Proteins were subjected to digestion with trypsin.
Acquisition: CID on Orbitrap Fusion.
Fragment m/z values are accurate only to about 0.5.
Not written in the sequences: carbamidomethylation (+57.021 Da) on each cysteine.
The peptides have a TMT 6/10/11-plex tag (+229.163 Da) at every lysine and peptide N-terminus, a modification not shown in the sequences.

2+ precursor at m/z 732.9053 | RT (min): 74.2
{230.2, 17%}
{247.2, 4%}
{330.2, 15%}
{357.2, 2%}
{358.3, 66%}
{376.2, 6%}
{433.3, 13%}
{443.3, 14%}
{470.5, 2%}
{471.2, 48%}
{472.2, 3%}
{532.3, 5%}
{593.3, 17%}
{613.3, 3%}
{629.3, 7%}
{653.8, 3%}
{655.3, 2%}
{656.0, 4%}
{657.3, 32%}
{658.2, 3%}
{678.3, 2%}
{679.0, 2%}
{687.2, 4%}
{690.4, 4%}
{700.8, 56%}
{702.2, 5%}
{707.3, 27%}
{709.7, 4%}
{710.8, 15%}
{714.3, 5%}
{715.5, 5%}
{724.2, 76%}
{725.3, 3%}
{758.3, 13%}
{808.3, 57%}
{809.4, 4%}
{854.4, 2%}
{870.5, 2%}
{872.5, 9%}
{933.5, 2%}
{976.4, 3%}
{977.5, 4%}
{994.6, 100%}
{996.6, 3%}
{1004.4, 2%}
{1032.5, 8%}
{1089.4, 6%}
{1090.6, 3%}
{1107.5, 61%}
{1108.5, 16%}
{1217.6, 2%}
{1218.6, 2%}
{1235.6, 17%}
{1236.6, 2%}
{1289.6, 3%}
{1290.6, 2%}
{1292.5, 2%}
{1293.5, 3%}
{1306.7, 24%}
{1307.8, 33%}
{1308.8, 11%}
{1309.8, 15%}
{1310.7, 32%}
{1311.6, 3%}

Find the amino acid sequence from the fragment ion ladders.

Precursor m/z = 732.9053, charge = 2+, neutral mass = 1463.796 Da.

Starting from water plus a proton (19.018), the y series reads from the C-terminus:
y1 376.2: +357.2 = K(+229.16)
y2 433.3: +57.1 = G
y3 593.3: +160.0 = C(+57.02)
y4 707.3: +114.0 = N
y5 808.3: +101.0 = T
y6 994.6: +186.3 = W
y7 1107.5: +112.9 = L/I
Last y -> MH+ (whole peptide): 357.3 = Q with the terminal +229.16

Take a proton (1.007) as the start and read the b series from the N-terminus:
b1 358.3: +357.3 = Q with the terminal +229.16
b2 471.2: +112.9 = L/I
b3 657.3: +186.1 = W
b4 758.3: +101.0 = T
b5 872.5: +114.2 = N
b6 1032.5: +160.0 = C(+57.02)
Going from the last b ion to the whole peptide (MH+ minus water): 414.3 = possibly G + K(+229.16)

The peptide QIWTNCGK is the match, with a theoretical mass of 1463.796 Da. The steps do not tell L from I, so the letters chosen there are not shown by the ladders.

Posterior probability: 0.99
Fragment annotation:
376.2: y1
433.3: y2
593.3: y3
707.3: y4
808.3: y5
994.6: y6
1107.5: y7
358.3: b1
471.2: b2
657.3: b3
758.3: b4
872.5: b5
1032.5: b6
690.4: y4-NH3
976.4: y6-H2O
977.5: y6-NH3
854.4: b5-H2O
330.2: a1
443.3: a2
629.3: a3
724.2: precursor-H2O++
472.2: b2 isotope
658.2: b3 isotope
809.4: y5 isotope
1108.5: y7 isotope